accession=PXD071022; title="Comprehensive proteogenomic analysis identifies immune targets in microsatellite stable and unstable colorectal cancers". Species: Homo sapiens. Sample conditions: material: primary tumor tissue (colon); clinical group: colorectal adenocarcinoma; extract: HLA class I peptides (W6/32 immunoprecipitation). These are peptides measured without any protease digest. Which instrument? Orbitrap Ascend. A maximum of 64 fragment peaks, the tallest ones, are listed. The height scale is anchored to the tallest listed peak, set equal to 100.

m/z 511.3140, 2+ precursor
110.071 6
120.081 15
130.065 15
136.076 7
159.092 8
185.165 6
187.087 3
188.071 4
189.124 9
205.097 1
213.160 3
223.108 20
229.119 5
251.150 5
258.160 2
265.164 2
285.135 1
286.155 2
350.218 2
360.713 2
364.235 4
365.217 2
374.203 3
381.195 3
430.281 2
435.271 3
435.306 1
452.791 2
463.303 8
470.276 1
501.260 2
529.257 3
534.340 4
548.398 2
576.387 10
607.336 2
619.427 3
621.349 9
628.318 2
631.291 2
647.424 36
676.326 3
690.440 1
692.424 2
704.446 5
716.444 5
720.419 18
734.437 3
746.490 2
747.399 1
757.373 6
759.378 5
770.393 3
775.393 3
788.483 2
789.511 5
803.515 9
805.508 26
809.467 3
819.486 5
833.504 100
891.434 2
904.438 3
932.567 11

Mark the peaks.
y2 +VA 189.124, y7 809.467, b2 +LV 213.160, b4 +LH 463.303, b5 +L 576.387, b6 +A 647.424, b7 +W 833.504, b8 +V 932.567, a2 185.165, a4 435.306, a6 619.427, a7 805.508, internal LH 251.150, internal WV-CO 258.160, internal WV 286.155, internal VLH 350.218, internal LHL 364.235, internal LHLA 435.271, internal LAWV 470.276, immonium H 110.071, immonium W 159.092

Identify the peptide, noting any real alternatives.
LVLHLAWVA
How sure: confident, 99%

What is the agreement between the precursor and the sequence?
We calculate m/z 511.3133, so the error is +1.4 ppm.

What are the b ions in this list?
b2, b4, b5, b6, b7 and b8.

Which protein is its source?
Latexin (LXN, Q9BS40), residues 135 to 143.